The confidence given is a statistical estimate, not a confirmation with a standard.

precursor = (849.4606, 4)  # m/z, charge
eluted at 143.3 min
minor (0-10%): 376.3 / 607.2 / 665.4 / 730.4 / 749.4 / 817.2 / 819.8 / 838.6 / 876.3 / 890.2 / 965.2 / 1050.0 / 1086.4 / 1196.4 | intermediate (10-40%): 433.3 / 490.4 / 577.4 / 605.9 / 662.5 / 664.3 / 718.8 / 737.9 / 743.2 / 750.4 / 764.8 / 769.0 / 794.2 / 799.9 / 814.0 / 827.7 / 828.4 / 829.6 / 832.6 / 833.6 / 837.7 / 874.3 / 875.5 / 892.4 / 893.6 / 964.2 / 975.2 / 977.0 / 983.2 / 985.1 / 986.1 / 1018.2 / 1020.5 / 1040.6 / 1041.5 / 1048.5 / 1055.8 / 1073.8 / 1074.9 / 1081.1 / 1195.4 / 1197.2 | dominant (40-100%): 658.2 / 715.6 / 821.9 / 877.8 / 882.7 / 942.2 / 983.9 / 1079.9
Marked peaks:
y9++: 658.2
y10++: 715.6
y12++: 821.9
y14++: 1050.0
y15+++: 737.9
y19+++: 882.7
b4: 750.4
b11++: 877.8
b13++: 983.9
b14++ or b21+++: 1041.5
Matches:
1. [TMT6plex]-IEYDTFGELK[TMT6plex]VPN[Deamidated]DK[TMT6plex]YYGAQTVR: 70%
2. [TMT6plex]-IEYDTFGELK[TMT6plex]VPNDK[TMT6plex]YYGAQTVR at M+1: 10%
3. [TMT6plex]-IEYDTFGELK[TMT6plex]VPNDK[TMT6plex]YYGAQ[Deamidated]TVR: 10%
From protein: Fumarate hydratase, mitochondrial (FH, P07954)
Location: 52-74
Organism: Homo sapiens
Neutral mass: 3393.813 Da

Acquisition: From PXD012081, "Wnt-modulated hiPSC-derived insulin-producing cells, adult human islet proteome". Derived from Homo sapiens. Proteins were digested with trypsin. Mass spectrometer Orbitrap Fusion, fragmentation CID. The fragment scans are low resolution (about ±0.5 m/z).